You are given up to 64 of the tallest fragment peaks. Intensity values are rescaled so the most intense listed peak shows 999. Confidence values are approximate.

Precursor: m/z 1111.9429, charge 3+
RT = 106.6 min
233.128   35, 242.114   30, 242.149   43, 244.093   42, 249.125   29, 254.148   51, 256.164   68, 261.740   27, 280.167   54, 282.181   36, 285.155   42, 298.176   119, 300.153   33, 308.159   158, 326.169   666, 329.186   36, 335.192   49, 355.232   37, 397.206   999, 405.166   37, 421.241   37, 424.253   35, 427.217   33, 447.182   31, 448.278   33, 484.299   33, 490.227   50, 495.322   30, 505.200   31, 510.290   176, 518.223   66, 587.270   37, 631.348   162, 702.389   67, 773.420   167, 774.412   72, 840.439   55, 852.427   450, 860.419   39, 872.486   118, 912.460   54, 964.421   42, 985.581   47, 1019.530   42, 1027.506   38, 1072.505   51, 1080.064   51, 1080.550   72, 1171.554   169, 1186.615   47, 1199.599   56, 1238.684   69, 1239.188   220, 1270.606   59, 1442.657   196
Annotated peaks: 256.164 b3, 355.232 b4, 631.348 y6, 702.389 y7, 773.420 y8, 840.439 b9-H2O, 872.486 y9, 985.581 y10, 1238.684 y25^2+
Peptide: GVVVTDSSIPPGVIVQAAMDEGLLLVAAGSNVVR (about even)

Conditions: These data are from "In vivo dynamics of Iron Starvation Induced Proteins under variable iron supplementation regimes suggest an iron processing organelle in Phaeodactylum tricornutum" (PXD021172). Material from Phaeodactylum tricornutum was analysed. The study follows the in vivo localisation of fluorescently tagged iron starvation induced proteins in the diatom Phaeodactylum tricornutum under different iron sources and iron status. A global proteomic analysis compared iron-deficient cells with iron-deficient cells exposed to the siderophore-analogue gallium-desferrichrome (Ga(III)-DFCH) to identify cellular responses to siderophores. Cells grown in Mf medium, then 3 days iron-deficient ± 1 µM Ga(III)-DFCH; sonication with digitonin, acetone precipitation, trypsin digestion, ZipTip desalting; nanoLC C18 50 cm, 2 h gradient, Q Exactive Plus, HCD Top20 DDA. The sample: material: cells. The proteins had been digested by trypsin. The spectra were recorded on Q Exactive Plus.